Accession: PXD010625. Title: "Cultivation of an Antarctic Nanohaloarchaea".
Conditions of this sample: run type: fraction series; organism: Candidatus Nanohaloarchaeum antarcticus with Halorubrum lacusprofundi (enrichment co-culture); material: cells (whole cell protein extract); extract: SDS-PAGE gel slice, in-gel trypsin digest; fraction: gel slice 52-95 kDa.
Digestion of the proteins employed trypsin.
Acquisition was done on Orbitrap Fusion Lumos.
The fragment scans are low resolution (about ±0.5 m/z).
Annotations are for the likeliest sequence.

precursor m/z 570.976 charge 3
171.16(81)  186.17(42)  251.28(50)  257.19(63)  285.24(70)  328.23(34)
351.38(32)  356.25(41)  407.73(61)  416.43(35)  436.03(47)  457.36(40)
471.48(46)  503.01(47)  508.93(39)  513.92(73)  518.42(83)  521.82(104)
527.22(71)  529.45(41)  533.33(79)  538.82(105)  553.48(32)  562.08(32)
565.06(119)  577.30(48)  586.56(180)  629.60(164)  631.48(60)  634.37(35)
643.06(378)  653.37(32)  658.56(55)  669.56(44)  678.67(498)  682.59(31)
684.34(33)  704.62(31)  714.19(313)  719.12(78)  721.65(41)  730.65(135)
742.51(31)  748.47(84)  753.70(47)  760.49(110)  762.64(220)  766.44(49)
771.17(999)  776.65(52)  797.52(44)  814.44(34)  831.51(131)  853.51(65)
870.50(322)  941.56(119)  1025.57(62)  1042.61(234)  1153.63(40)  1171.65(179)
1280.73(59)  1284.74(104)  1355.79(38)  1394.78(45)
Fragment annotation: 658.56 -> y5, 870.50 -> y7 +PD, 941.56 -> y8 +A, 471.48 -> y8^2, 1042.61 -> y9 +T, 521.82 -> y9^2, 1171.65 -> y10 +E, 586.56 -> y10^2, 1284.74 -> y11 +L, 643.06 -> y11^2, 1355.79 -> y12 +A, 678.67 -> y12^2, 714.19 -> y13^2 +A, 771.17 -> y14^2 +N, 171.16 -> b2 +AV, 285.24 -> b3 +N, 527.22 -> b11^2, 853.51 -> y7-NH3, 1153.63 -> y10-H2O, 577.30 -> y10-H2O^2, 762.64 -> y14-NH3^2, 518.42 -> b11-H2O^2, 257.19 -> a3, 328.23 -> a4, 565.06 -> precursor-H2O^3
Candidates, best first: {"AVNAALETAPDRQLNK": 0.99}
Formula: C72H123N23O25; Theoretical neutral mass: 1709.9060 Da; Explained intensity: 67%; Neutral mass: 1709.906 Da; Residues the ladder does not order: A1-V2, P10-D11, R12-K16